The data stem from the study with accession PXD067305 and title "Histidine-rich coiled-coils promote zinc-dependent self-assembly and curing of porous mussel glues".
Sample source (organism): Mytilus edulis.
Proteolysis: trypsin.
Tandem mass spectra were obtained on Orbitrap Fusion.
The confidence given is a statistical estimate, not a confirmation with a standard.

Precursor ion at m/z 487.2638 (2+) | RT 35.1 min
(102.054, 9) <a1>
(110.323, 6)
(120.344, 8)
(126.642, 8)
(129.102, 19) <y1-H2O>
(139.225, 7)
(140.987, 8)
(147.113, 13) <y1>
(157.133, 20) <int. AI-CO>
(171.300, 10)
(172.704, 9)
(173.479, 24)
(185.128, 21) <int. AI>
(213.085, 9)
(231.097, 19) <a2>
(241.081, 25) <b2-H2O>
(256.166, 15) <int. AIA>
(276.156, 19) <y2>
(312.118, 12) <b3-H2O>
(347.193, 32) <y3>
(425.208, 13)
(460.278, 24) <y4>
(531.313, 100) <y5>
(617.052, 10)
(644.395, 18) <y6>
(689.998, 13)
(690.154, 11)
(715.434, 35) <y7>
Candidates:
- EEAIALAEK - 0.99
Modifications: none; Monoisotopic mass: 972.5128 Da; Error: +0.3 ppm; Matched intensity: 74%; Source protein: EEF2 (MEDL_35982, A0A8S3SWV3); Location: 272-280; Taxon: Mytilus edulis